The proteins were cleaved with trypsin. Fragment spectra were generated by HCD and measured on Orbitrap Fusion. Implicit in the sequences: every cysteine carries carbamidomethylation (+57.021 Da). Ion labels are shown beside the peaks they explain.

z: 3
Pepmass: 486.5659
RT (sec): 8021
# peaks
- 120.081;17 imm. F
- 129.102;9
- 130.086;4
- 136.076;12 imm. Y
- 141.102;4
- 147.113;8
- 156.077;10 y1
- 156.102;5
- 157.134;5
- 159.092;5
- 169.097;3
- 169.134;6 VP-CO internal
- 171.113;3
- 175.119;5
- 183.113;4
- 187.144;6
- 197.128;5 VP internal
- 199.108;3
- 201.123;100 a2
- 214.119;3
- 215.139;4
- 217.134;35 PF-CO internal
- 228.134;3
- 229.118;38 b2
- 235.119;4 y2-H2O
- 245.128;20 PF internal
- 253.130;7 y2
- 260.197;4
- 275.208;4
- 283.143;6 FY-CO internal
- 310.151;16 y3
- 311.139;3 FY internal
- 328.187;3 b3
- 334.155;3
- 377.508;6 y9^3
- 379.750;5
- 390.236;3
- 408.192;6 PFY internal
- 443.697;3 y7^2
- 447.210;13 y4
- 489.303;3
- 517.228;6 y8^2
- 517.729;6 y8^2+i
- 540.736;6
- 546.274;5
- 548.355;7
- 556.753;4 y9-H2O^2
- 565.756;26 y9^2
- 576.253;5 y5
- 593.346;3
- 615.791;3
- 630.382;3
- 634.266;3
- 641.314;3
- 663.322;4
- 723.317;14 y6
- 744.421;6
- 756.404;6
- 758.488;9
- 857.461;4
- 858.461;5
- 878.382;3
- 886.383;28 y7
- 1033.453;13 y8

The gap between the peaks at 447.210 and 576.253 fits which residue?
With a residue mass of 129.043, glutamate (E) matches the gap of 129.043.

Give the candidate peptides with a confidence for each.
DIVPFYFEHGPH, very strong